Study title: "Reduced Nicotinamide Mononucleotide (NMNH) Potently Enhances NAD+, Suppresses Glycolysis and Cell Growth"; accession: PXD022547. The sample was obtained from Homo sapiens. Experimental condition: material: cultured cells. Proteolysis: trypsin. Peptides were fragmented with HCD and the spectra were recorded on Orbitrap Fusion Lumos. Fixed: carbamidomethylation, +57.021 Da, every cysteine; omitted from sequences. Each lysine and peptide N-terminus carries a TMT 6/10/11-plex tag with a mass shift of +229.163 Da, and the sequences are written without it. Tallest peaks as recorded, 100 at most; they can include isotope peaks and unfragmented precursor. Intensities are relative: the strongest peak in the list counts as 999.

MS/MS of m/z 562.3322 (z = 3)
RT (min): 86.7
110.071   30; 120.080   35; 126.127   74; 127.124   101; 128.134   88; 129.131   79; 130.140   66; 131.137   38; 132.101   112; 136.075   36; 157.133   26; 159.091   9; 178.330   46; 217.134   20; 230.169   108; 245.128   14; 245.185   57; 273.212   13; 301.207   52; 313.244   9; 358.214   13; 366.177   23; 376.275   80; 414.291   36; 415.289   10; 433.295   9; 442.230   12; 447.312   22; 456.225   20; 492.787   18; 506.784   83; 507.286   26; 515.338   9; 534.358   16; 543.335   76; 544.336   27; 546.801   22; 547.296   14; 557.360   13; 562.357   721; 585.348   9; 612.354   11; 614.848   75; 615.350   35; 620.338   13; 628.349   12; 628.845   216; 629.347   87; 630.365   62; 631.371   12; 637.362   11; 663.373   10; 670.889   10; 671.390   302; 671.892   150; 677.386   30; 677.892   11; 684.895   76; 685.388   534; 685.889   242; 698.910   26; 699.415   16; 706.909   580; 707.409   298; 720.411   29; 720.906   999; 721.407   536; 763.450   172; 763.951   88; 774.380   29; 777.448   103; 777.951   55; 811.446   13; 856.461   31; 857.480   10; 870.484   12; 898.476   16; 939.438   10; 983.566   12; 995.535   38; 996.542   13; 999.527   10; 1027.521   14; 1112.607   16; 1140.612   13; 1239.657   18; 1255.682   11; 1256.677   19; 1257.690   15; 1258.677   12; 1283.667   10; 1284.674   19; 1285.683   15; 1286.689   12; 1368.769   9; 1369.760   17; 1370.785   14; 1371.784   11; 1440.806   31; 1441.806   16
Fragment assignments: y1 = 132.101, y2 = 245.185, b1 = 301.207, b2 = 414.291, b3 = 543.335, b4 = 630.365, b6 = 856.461, b7++ = 506.784, b9 = 1256.677, b9++ = 628.845, b10 = 1369.760, b10++ = 685.388, b11 = 1440.806, b11++ = 720.906, b12++ = 777.448, b4-H2O = 612.354, b7-NH3 = 995.535, b8-NH3++ = 546.801, b9-NH3 = 1239.657, b9-NH3++ = 620.338, a1 = 273.212, a3 = 515.338, PF-CO internal = 217.134, PF internal = 245.128, PFL internal = 358.214, immonium F = 120.080, intact tag = 230.169, reporter = 126.127, reporter = 127.124, reporter = 128.134, reporter = 129.131, reporter = 130.140, reporter = 131.137, b7++ isotope = 507.286, b3 isotope = 544.336, b9++ isotope = 629.347, b4 isotope = 631.371, b10++ isotope = 685.889, b11++ isotope = 721.407, b12++ isotope = 777.951, b7-NH3 isotope = 996.542, b9 isotope = 1257.690, b11 isotope = 1441.806
First choice: ALESPERPFLAIL
Certainty: 0.99
PTMs: only the fixed ones
Monoisotopic mass: 1683.9762 Da
Explained intensity: 56%
From protein: Phosphoglycerate kinase 1 (PGK1, P00558)
Protein's organism: Homo sapiens
Precursor neutral mass: 1683.975 Da
Cleavage: one end was not made by the enzyme
Order not fixed by the main ion series: P5-E6, P8-F9